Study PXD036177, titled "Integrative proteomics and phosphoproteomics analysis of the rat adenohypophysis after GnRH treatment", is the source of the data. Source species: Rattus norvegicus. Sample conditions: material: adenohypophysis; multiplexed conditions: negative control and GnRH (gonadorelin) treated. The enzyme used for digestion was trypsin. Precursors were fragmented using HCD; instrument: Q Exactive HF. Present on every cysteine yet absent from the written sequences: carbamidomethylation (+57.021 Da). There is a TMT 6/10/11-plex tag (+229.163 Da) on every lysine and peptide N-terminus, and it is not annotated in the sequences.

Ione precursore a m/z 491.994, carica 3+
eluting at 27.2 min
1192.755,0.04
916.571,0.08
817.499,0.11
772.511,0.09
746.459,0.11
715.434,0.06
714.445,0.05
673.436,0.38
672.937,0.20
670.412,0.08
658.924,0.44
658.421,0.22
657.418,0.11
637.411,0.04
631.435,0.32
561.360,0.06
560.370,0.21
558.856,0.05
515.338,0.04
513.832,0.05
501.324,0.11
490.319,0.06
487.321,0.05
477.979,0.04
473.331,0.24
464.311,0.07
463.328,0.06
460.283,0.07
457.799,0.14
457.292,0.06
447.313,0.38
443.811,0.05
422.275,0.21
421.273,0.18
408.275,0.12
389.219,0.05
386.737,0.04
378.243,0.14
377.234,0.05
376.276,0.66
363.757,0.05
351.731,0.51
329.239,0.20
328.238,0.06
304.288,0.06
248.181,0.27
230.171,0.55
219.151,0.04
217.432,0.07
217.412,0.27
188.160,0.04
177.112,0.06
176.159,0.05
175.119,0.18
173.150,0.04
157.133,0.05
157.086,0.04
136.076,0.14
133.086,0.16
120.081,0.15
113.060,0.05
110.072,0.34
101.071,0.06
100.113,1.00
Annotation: y1 +K = 376.276; y2 +P = 473.331; y3 +S = 560.370; y5 +LV = 772.511; b2^2 +KD = 351.731; b3^2 +L = 408.275; b4^2 +V = 457.799; b5^2 +S = 501.324; y5-NH3^2 = 378.243; tag ion = 230.171
Proposed peptide: KDLVSPK (high)
Mods: only the fixed ones
Chemical formula: C59[13C]12H123N12[15N]3O17
Bond coverage: 5 of 6
Neutral mass: 1472.960 Da
Order not shown by the fragments: K1-D2